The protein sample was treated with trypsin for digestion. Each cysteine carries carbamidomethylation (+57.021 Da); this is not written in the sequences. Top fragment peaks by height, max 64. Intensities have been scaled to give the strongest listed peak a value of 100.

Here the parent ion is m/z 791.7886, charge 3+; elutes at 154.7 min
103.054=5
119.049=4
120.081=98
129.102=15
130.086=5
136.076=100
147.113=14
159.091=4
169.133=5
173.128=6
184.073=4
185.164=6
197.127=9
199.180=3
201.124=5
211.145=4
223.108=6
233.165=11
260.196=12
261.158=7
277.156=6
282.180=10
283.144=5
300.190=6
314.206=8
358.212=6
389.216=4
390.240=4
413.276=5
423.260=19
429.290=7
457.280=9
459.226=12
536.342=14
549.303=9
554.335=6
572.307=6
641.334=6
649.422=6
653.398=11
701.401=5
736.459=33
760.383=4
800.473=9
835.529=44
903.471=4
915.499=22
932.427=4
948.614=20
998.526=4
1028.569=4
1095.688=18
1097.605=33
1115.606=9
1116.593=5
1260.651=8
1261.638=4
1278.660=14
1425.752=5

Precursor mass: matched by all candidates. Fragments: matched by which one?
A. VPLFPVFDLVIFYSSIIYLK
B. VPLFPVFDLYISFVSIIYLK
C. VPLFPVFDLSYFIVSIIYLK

Answer: C
Per candidate, the matched b and y ions number 13 for A, 14 for B and 19 for C.

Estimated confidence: 99%
Marked peaks:
  147.113 y1
  260.196 y2
  423.260 y3
  536.342 y4
  649.422 y5
  736.459 y6
  835.529 y7
  948.614 y8
  1095.688 y9
  197.127 b2
  457.280 b4
  554.335 b5
  653.398 b6
  800.473 b7
  915.499 b8
  1028.569 b9
  1115.606 b10
  1278.660 b11
  1425.752 b12
  129.102 y1-H2O
  130.086 y1-NH3
  1097.605 b10-H2O
  1260.651 b11-H2O
  169.133 a2
  173.128 internal LS-CO
  201.124 internal LS
  211.145 internal PL
  233.165 internal LF-CO
  261.158 internal LF
  277.156 internal IY
  282.180 internal IVS-H2O
  300.190 internal IVS
  314.206 internal SII
  358.212 internal PLF
  390.240 internal IIY
  413.276 internal IVSI
  459.226 internal PVFD
  572.307 internal PVFDL
  701.401 internal PLFPVF
  120.081 imm. F
  136.076 imm. Y